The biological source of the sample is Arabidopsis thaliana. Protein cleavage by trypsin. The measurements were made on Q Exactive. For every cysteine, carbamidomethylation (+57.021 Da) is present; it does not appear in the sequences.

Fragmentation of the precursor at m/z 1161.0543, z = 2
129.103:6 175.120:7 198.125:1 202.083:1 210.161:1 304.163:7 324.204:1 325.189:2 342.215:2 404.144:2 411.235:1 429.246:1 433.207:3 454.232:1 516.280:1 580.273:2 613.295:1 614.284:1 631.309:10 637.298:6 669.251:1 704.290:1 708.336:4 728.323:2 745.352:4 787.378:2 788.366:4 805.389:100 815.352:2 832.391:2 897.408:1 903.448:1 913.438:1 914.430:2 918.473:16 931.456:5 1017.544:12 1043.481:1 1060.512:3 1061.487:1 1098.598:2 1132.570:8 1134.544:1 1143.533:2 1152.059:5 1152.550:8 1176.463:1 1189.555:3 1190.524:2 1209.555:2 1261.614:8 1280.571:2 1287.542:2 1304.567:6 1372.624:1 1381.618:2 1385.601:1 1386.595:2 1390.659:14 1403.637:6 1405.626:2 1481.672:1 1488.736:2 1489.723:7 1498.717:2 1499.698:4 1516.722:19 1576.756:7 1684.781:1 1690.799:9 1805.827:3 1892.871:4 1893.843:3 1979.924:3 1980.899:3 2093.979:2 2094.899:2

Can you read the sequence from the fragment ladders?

Precursor neutral mass is 2320.094 Da (m/z 1161.0543, charge state 2+).

Stepping through the y ions from the C-terminus, beginning from water plus a proton (19.018):
y1 175.120: +156.102 = R
y2 304.163: +129.043 = E
y3 433.207: +129.044 = E
y4 580.273: +147.066 = F
y5 637.298: +57.025 = G
y6 708.336: +71.038 = A
y7 805.389: +97.053 = P
y8 918.473: +113.084 = L/I
y9 1017.544: +99.071 = V
y10 1132.570: +115.026 = D
y11 1261.614: +129.044 = E
y12 1390.659: +129.045 = E
y13 1489.723: +99.064 = V
y14 1576.756: +87.033 = S
y15 1690.799: +114.043 = N
y16 1805.827: +115.028 = D
y17 1892.871: +87.044 = S
The whole peptide (MH+) lies 428.23 above the last y ion, matching a gap of unknown composition

The b series is read from the N-terminus and starts from a proton (1.007):
b 342.215: +341.208 = a gap of unknown composition
b 429.246: +87.031 = S
b 516.280: +87.034 = S
b 631.309: +115.029 = D
b 745.352: +114.043 = N
b 832.391: +87.039 = S
b 931.456: +99.065 = V
b 1304.567: +373.111 = a gap of unknown composition
b 1403.637: +99.070 = V
b 1516.722: +113.085 = L/I

Reading, N- to C-terminus: (341.208 Da)SSDNSVEEDVLPAGFEER (unresolved stretches are given as masses). Read L as L or I.

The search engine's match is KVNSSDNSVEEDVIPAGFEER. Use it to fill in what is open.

341.208: KVN, 341.206 by calculation
Whole peptide: calculated 2320.082 Da, measured 2320.094.

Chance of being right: 0.99
What each peak is: y1 = 175.120, int NS = 202.083, b2-H2O = 210.161, y2 = 304.163, b3-H2O = 324.204, b3-NH3 = 325.189, b3 = 342.215, int NSSD = 404.144, b4-H2O = 411.235, b4 = 429.246, y3 = 433.207, b5 = 516.280, y4 = 580.273, b6-H2O = 613.295, b6-NH3 = 614.284, b6 = 631.309, y5 = 637.298, y6 = 708.336, b7-NH3 = 728.323, b7 = 745.352, y7-H2O = 787.378, y7-NH3 = 788.366, y7 = 805.389, b8-NH3 = 815.352, b8 = 832.391, b9-H2O = 913.438, b9-NH3 = 914.430, y8 = 918.473, b9 = 931.456, y9 = 1017.544, y10 = 1132.570, p-H2O++ = 1152.059, p-NH3++ = 1152.550, y11 = 1261.614, b12-NH3 = 1287.542, b12 = 1304.567, y12 = 1390.659, b13 = 1403.637, a14 = 1488.736, y13 = 1489.723, b14-H2O = 1498.717, b14-NH3 = 1499.698, b14 = 1516.722, y14 = 1576.756, y15 = 1690.799, y16 = 1805.827, y17 = 1892.871